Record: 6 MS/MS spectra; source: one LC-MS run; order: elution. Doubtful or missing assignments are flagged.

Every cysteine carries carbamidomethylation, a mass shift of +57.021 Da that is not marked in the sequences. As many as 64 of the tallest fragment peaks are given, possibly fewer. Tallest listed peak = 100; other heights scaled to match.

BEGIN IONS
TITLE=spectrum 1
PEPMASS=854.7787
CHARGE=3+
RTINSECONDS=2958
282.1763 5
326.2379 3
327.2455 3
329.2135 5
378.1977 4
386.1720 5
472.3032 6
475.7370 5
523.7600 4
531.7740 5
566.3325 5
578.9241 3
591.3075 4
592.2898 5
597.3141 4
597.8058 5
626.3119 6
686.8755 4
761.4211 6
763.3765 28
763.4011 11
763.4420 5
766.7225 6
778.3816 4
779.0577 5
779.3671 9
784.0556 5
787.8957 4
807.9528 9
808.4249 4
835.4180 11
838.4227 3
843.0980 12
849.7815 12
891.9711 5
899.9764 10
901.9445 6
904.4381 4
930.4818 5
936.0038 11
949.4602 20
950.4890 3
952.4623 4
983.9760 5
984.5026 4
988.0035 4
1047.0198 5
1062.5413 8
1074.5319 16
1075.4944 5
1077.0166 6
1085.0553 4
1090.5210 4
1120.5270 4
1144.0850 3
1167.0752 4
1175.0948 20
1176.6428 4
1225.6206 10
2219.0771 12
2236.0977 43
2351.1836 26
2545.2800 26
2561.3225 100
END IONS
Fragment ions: 592.2898 (y5), 835.4180 (y8 +AAT), 949.4602 (y9 +N), 1062.5413 (y10 +I), 531.7740 (y10(2+)), 787.8957 (y15(2+)), 1047.0198 (y19(2+)), 784.0556 (y22(3+) +LSG), 326.2379 (b3 +IVL), 761.4211 (b7), 686.8755 (b13(2+)), 899.9764 (b17(2+)), 1144.0850 (b22(2+)), 779.3671 (y15-NH3(2+)), 2219.0771 (y21-H2O), 1167.0752 (y22-NH3(2+)), 1085.0553 (b21-NH3(2+))
Best hit: IVLSGQYARPTDAQINAATSQTQ[+0.9840]K
Match probability: 0.60
Runners-up: IVLSGQYARPTDAQINAATSQ[+0.9840]TQK 0.20
Observed mass: 2561.314 Da

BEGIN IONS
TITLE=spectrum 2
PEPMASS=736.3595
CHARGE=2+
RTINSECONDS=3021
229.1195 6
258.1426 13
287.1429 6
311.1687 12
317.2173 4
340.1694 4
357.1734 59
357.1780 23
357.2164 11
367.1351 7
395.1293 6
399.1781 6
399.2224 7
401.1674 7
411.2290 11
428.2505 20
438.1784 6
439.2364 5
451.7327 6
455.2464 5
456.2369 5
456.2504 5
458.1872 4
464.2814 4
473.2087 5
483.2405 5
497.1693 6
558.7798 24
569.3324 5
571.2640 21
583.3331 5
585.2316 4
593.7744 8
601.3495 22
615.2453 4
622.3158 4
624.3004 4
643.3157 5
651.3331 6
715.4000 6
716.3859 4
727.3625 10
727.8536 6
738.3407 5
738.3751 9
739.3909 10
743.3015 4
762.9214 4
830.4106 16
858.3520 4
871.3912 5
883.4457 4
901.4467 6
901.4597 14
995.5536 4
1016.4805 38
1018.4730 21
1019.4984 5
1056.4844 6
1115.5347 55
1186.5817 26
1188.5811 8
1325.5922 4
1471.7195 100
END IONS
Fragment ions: 317.2173 (y3 +GIK), 464.2814 (y4 +F), 601.3495 (y5 +H), 716.3859 (y6 +N[+0.9840]), 830.4106 (y7 +N), 901.4467 (y8 +A), 1016.4805 (y9 +D), 1115.5347 (y10 +V), 1186.5817 (y11 +A), 357.1780 (b4), 456.2504 (b5 +V), 571.2640 (b6 +D), 871.3912 (b9 +ANN[+0.9840]), 1325.5922 (b13), 624.3004 (b7-H2O), 738.3407 (b8-H2O), 258.1426 (a3), 428.2505 (a5), 727.3625 (prec-H2O(2+)), 727.8536 (prec-NH3(2+)), 1471.7195 (prec), 367.1351 (int NN[+0.9840]H), 399.2224 (int DLAV)
Best hit: GDLAVDANN[+0.9840]HFGIK
Match probability: 0.90
Runners-up: GDLAVDAN[+0.9840]NHFGIK 0.10
Matched intensity: 54%; Observed mass: 1470.704 Da

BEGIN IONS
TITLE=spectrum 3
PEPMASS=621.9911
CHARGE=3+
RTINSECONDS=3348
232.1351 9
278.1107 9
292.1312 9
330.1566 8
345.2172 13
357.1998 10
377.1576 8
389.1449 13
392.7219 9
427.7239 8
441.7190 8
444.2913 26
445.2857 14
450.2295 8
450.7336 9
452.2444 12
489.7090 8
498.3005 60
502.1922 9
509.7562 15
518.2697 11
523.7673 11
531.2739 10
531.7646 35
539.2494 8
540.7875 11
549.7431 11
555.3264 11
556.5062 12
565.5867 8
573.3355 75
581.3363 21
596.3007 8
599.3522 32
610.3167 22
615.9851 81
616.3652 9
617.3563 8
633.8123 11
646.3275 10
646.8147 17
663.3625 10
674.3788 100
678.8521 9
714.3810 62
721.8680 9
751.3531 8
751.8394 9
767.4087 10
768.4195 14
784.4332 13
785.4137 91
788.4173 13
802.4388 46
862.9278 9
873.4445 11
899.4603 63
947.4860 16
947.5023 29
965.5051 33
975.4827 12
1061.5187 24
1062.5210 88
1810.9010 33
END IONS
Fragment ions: 444.2913 (y4), 573.3355 (y5 +E), 674.3788 (y6 +T), 802.4388 (y7 +Q), 965.5051 (y8 +Y), 498.3005 (b4), 599.3522 (b5 +T), 714.3810 (b6 +N[+0.9840]), 785.4137 (b7 +A), 899.4603 (b8 +N), 450.2295 (b8(2+)), 1062.5210 (b9 +Y), 531.7646 (b9(2+)), 646.3275 (b11(2+) +QT), 555.3264 (y5-H2O), 784.4332 (y7-H2O), 392.7219 (y7-H2O(2+)), 947.5023 (y8-H2O), 1061.5187 (y9-H2O), 531.2739 (y9-H2O(2+)), 581.3363 (b5-H2O), 767.4087 (b7-H2O), 441.7190 (b8-NH3(2+)), 751.3531 (b13-H2O(2+)), 615.9851 (prec-H2O(3+)), 292.1312 (int YQ), 450.7336 (b8(2+) iso1)
Best hit: RLDITN[+0.9840]ANYQTEVLGR
Match probability: 0.80
Runners-up: RLDITNAN[+0.9840]YQTEVLGR 0.20
Observed mass: 1862.951 Da

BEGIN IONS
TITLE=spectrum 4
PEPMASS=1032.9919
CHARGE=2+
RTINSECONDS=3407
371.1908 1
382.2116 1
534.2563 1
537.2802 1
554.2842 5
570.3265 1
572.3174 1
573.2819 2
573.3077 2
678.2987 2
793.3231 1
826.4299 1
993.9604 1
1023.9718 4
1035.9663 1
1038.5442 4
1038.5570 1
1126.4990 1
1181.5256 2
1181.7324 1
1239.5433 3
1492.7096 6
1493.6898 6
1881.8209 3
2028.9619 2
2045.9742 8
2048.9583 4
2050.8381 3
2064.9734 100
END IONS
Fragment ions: 678.2987 (y6), 793.3231 (y7 +N[+0.9840]), 1126.4990 (y10 +VSF), 1493.6898 (y14), 1038.5570 (b11), 554.2842 (b6-H2O), 1023.9718 (prec-H2O(2+)), 2064.9734 (prec)
Best hit: ALQGTTPGVNVSFN[+0.9840]SGNMNR
Match probability: 0.55
Runners-up: ALQ[+0.9840]GTTPGVNVSFNSGNMNR 0.25
Observed mass: 2063.969 Da

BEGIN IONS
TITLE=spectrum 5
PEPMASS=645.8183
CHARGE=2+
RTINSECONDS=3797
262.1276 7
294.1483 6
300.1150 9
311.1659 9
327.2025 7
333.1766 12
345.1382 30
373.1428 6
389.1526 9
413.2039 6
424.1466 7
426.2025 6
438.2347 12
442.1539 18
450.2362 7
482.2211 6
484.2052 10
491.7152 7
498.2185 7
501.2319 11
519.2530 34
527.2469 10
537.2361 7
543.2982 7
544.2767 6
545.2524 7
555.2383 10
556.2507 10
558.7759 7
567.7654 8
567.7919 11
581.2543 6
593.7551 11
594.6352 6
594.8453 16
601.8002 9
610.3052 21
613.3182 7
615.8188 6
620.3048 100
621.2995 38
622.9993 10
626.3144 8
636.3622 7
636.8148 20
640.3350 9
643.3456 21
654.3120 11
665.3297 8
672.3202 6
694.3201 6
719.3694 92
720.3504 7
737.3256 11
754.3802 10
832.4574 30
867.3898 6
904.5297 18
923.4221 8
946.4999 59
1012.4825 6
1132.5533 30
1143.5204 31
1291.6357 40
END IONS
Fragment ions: 333.1766 (y3 +ADK), 519.2530 (y4 +W), 620.3048 (y5 +T), 719.3694 (y6 +V), 832.4574 (y7 +L), 946.4999 (y8 +N), 1132.5533 (y10 +GE), 610.3052 (y11(2+) +S), 345.1382 (b4), 442.1539 (b5-NH3), 555.2383 (b6-NH3), 654.3120 (b7-NH3), 754.3802 (b8-H2O), 1012.4825 (b10-NH3), 636.8148 (prec-H2O(2+)), 327.2025 (int NLV)
Best hit: ASGENLVTWADK
Match probability: 0.99
Runners-up: nothing close
Matched intensity: 50%; Observed mass: 1289.622 Da

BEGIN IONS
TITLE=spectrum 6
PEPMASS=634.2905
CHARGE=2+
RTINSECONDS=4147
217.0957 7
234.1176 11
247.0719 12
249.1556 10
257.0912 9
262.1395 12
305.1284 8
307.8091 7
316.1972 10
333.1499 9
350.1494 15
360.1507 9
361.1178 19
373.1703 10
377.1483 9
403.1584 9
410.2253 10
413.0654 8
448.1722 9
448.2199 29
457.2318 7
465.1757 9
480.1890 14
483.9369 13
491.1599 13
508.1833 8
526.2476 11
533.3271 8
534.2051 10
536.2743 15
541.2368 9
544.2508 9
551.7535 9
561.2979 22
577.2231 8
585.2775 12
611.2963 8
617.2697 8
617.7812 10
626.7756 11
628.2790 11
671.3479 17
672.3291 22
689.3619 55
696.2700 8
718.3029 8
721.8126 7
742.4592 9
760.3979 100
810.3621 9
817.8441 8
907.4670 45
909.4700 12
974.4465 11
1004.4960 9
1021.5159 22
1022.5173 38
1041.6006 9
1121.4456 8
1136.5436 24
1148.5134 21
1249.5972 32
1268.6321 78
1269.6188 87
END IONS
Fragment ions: 262.1395 (y2 +DK), 448.2199 (y3 +W), 561.2979 (y4 +L), 689.3619 (y5 +Q), 760.3979 (y6 +A), 907.4670 (y7 +F), 1021.5159 (y8 +N), 1136.5436 (y9 +D), 247.0719 (b2 +MD), 361.1178 (b3 +N), 508.1833 (b4 +F), 671.3479 (y5-H2O), 672.3291 (y5-NH3), 1004.4960 (y8-NH3), 491.1599 (b4-NH3), 480.1890 (a4), 377.1483 (int DNF)
Best hit: MDNFAQLWDK
Match probability: 0.99
Runners-up: nothing close
Matched intensity: 40%; Observed mass: 1266.566 Da

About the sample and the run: Origin (species): Flavobacterium johnsoniae. The sample: medium: CYE medium. Digestion: trypsin. The instrument in this experiment was timsTOF Pro.